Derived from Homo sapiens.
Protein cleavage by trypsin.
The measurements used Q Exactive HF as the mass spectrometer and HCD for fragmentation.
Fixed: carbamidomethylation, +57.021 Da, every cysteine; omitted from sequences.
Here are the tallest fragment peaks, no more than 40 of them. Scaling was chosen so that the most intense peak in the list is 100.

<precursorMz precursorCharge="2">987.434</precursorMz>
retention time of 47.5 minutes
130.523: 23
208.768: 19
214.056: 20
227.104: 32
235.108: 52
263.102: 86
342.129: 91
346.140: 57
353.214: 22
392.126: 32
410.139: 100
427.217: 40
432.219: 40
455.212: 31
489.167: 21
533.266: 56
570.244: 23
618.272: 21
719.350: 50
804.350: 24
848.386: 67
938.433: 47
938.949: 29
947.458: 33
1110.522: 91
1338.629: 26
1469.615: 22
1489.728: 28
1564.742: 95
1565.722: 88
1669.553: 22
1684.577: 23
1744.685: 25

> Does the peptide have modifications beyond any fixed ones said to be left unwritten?
Yes (oxidation on M3).

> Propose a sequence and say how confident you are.
DFM(+15.99)PEDIYVEWTNNGK
Reliability: 0.99

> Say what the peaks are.
y4 = 432.22; y5 = 533.27; y6 = 719.35; y7 = 848.39; y8 = 947.46; y9 = 1110.52; y11 = 1338.63; y13 = 1564.74; b2 = 263.10; b3 = 410.14; b3-CH4SO = 346.14; b3-H2O = 392.13; a2 = 235.11; internal PE = 227.10; internal PED = 342.13; internal PEDI = 455.21; internal M(+15.99)PED = 489.17

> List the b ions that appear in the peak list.
b2 and b3.

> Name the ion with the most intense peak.
m/z 410.139 represents b3, namely the first 3 residues (DFM), charge 1+.

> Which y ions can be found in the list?
y4, y5, y6, y7, y8, y9, y11 and y13.